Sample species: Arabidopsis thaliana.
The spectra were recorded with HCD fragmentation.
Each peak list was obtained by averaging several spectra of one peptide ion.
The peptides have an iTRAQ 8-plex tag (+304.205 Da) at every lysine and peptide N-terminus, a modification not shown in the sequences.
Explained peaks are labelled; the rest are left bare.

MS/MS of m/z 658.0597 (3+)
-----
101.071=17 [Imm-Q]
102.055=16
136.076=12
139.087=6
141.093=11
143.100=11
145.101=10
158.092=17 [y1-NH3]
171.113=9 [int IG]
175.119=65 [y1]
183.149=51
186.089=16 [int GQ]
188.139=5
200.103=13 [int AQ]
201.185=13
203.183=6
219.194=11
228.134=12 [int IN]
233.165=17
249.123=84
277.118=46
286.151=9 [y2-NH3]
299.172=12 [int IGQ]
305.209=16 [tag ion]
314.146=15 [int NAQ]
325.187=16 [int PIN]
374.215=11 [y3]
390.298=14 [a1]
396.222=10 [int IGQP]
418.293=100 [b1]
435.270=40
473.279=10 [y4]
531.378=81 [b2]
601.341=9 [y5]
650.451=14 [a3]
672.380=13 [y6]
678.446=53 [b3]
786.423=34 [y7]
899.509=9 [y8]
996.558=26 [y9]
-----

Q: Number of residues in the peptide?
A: Peptide length = 15 residues.

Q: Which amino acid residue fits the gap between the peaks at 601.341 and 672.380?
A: The spacing comes out at 71.039. That corresponds to alanine (A), residue mass 71.037.

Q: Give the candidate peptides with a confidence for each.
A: IIFIGQPINAQVAQR [confident, 99%]

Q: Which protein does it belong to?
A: ATP-dependent Clp protease proteolytic subunit 6, chloroplastic (CLPP6, Q9SAA2), residues 106 to 120.